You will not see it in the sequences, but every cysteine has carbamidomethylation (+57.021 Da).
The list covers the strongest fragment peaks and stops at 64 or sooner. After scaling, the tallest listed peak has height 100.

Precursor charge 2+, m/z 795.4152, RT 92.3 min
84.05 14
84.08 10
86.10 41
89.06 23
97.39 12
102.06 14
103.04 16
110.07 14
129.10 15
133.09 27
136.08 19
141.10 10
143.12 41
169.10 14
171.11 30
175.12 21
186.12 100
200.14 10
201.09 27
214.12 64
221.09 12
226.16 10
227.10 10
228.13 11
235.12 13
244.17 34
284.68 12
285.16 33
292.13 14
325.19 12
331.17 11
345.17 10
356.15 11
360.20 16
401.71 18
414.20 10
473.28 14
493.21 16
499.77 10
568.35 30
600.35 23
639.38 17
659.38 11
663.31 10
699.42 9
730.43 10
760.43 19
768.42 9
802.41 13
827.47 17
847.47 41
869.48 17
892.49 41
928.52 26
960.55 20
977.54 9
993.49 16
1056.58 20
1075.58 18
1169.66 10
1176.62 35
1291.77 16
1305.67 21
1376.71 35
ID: NVAETDLSTSVLGQR (0.90)
Modifications: none | Chemical formula: C65H112N20O26 | Monoisotopic mass: 1588.8057 Da | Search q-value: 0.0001 | Protein match: 2-Hydroxyacid oxidase 1 (HAO1, Q9UJM8) | Measured neutral mass: 1588.816 Da | Residues whose order the peaks leave open: N1-V2, S10-V11, G13-Q14
Fragment ions:
- imm. E-H2O, 84.05
- imm. L/I, 86.10
- imm. E, 102.06
- y1, 175.12
- a2, 186.12
- b2, 214.12
- b3, 285.16
- y3, 360.20
- b4, 414.20
- y4, 473.28
- y6, 659.38
- y7, 760.43
- y8, 847.47
- y9, 960.55
- y10, 1075.58
- y11, 1176.62
- y12, 1305.67
- y13, 1376.71

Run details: The origin of the sample is Homo sapiens. The sample: material: liver tissue; extract: insoluble fraction (RIPA pellet re-extraction). Cleaved with trypsin. Fragmentation was carried out by HCD, with Q Exactive Plus as the instrument.